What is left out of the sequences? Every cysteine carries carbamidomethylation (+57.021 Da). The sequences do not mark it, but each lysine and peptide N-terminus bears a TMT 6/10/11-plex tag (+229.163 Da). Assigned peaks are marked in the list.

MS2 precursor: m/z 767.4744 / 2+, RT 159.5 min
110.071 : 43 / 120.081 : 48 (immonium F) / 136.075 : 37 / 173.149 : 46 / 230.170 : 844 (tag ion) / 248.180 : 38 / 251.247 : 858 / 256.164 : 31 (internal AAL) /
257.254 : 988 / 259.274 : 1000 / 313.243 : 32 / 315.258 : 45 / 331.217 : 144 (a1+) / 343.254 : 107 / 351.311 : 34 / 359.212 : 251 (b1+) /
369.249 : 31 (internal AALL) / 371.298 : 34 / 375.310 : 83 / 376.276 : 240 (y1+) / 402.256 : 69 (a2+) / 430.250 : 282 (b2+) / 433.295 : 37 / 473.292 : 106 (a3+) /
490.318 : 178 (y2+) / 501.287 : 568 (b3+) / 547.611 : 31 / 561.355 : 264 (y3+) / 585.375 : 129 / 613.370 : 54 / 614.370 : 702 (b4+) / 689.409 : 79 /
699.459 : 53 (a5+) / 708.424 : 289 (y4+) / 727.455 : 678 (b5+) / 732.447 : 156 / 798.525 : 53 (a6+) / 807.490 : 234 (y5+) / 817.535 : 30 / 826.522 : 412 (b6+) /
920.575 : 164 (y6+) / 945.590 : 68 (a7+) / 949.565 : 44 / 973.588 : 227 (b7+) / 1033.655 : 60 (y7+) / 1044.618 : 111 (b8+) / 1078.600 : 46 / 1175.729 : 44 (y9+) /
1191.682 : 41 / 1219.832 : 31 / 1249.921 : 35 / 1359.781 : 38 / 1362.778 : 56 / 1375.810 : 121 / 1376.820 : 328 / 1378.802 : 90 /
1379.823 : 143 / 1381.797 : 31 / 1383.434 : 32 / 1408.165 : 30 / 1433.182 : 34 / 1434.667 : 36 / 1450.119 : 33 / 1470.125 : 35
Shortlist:
* EAALLVFANK, very strong, 99%
Chemical formula: C66[13C]8H122N14[15N]2O18; Monoisotopic mass: 1532.9332 Da; Share of listed intensity explained: 55%; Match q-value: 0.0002; Protein match: ADP-ribosylation factor 1 (MGAL_10B027384, A0A8B6D0Q7); Organism: Mytilus galloprovincialis; Measured neutral mass: 1532.934 Da; Order taken from the database: none

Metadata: In terms of species, the sample is from Mytilus galloprovincialis. Sample conditions: run type: fraction series; material: gills; mixed conditions: control, solvent control (acetone) and TDCPP 10 µg/L at 7 and 28 days; extract: high pH reversed-phase peptide fraction; fraction: fraction 7. Enzyme: trypsin. Run on LTQ Orbitrap Elite.